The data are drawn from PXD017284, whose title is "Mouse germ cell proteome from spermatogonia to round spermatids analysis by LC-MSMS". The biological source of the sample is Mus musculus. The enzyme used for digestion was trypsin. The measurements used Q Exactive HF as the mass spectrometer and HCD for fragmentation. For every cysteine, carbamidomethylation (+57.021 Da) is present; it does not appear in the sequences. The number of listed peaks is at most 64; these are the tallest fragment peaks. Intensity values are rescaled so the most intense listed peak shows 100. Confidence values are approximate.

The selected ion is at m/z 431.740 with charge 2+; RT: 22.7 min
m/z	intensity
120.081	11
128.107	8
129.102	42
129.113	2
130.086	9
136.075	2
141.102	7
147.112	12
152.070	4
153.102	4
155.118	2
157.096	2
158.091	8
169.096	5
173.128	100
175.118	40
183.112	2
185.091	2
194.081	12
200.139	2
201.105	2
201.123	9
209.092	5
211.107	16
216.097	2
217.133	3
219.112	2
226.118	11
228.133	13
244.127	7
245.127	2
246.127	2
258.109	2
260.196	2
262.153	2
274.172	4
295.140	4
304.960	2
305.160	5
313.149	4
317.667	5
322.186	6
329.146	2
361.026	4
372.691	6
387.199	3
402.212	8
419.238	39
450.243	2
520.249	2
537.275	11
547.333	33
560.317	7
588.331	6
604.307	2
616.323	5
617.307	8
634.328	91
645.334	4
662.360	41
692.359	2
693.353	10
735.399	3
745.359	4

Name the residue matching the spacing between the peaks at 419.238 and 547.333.
Delta = 128.095; match: lysine (K) (residue mass 128.095).

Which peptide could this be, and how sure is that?
- SIDKPFR (prob. 99%)

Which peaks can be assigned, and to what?
m/z 175.118: y1+
m/z 322.186: y2+
m/z 419.238: y3+
m/z 547.333: y4+
m/z 274.172: y4++
m/z 662.360: y5+
m/z 201.123: b2+
m/z 158.091: y1-NH3+
m/z 305.160: y2-NH3+
m/z 402.212: y3-NH3+
m/z 645.334: y5-NH3+
m/z 183.112: b2-H2O+
m/z 173.128: a2+
m/z 217.133: PF-CO internal
m/z 244.127: DK internal
m/z 245.127: PF internal
m/z 120.081: Imm-F
m/z 129.113: Imm-R

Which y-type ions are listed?
y1, y2, y3, y4 and y5.

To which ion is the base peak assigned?
m/z 173.128 corresponds to a2+, i.e. the first 2 residues (SI), charge 1+, minus CO.

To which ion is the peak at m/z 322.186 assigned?
Peak at m/z 322.186, assigned y2+: the last 2 residues (FR), charge 1+.